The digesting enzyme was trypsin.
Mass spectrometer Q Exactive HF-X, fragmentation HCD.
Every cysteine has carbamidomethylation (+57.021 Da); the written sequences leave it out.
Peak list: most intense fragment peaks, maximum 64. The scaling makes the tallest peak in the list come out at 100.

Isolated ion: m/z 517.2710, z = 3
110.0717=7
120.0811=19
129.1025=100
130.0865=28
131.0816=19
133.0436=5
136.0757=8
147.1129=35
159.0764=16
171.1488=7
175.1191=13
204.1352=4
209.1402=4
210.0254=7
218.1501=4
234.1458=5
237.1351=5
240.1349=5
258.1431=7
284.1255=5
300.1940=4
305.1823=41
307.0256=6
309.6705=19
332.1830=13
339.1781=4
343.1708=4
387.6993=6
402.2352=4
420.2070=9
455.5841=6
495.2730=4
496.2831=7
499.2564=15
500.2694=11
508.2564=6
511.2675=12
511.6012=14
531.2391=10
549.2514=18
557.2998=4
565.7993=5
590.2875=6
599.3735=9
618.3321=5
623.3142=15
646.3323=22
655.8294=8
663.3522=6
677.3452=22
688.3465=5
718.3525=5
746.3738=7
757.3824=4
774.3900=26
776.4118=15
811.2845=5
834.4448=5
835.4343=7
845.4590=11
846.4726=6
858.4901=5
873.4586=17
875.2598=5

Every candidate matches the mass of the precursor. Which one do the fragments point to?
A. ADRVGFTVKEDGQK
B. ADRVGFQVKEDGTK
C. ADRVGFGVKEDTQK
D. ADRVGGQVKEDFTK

ADRVGFQVKEDGTK, choice B. The b and y ions that match come to 4 for A, 15 for B, 4 for C and 3 for D.

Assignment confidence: high, 99%
Annotated peaks: 120.0811 is imm F, 129.1025 is y1-H2O, 130.0865 is y1-NH3, 147.1129 is y1, 159.0764 is a2, 240.1349 is internal-KE-H2O, 258.1431 is internal-KE, 305.1823 is y3, 339.1781 is y6(2+), 343.1708 is b3, 387.6993 is b7(2+), 420.2070 is y4, 499.2564 is b5, 511.2675 is prec-H2O(3+), 511.6012 is prec-NH3(3+), 531.2391 is y5-H2O, 549.2514 is y5, 565.7993 is b10(2+), 618.3321 is a6, 623.3142 is b11(2+), 646.3323 is b6, 677.3452 is y6, 774.3900 is b7, 776.4118 is y7, 845.4590 is a8, 873.4586 is b8